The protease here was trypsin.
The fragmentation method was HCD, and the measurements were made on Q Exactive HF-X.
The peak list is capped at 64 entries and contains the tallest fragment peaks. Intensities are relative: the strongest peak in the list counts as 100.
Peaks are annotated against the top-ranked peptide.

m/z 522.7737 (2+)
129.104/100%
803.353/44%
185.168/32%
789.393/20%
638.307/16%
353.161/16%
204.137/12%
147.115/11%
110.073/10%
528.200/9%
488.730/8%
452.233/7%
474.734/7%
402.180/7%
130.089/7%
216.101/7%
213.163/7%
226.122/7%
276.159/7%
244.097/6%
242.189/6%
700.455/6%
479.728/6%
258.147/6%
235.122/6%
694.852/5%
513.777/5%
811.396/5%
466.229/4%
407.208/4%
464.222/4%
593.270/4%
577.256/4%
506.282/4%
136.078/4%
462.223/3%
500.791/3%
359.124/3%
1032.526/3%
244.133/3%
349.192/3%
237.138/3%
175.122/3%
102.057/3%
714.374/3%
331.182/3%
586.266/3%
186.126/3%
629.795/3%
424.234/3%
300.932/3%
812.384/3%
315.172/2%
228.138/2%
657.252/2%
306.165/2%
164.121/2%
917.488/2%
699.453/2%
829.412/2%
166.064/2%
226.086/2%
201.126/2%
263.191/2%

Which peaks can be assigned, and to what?
imm. E at 102.057, y1-H2O at 129.104, y1-NH3 at 130.089, y1 at 147.115, b2 at 242.189, y2-H2O at 258.147, y2 at 276.159, y7 2+ at 402.180, y4 at 462.223, y8 2+ at 466.229, int PEDAD at 528.200, y5 at 577.256, y7 at 803.353

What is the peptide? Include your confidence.
IKPEDADEK (99%)

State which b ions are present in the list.
b2.

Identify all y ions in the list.
y1, y2, y4, y5, y7 and y8.